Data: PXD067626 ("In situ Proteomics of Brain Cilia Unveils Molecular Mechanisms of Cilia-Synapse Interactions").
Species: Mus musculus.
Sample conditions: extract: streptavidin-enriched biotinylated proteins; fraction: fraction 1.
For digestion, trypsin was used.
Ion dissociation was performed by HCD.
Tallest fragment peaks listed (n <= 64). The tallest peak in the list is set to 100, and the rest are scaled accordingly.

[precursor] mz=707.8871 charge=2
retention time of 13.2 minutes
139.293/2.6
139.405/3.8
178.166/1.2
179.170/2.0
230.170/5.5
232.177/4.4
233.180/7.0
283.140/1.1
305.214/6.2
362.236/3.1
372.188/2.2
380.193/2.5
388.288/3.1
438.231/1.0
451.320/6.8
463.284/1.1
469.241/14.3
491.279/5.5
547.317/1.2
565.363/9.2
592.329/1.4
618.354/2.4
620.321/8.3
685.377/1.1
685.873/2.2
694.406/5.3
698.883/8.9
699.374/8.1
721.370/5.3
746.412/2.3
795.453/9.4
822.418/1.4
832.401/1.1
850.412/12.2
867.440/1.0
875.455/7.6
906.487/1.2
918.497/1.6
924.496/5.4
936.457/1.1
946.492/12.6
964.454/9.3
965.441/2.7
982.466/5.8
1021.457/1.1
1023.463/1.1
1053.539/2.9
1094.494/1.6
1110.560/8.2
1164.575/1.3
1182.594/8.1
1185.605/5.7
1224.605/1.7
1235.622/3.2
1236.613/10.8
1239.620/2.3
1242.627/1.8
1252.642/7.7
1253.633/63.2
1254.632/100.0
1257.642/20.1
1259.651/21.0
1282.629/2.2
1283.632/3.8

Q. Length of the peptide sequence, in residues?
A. 7 residues long.

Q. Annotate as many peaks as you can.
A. [(451.320, "y1 +K[TMTpro]"), (565.363, "y2 +N"), (694.406, "y3 +E"), (795.453, "y4 +T"), (924.496, "y5 +E"), (1053.539, "y6 +E"), (362.236, "b1 +[TMTpro]-G"), (491.279, "b2 +E"), (620.321, "b3 +E"), (721.370, "b4 +T"), (850.412, "b5 +E"), (964.454, "b6 +N"), (906.487, "y5-H2O"), (832.401, "b5-H2O"), (463.284, "a2"), (592.329, "a3"), (822.418, "a5"), (936.457, "a6"), (698.883, "p-H2O 2+"), (699.374, "p-NH3 2+"), (305.214, "whole tag")]

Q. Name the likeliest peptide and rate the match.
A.
1) [TMTpro]-GEETENK[TMTpro]	high, 99%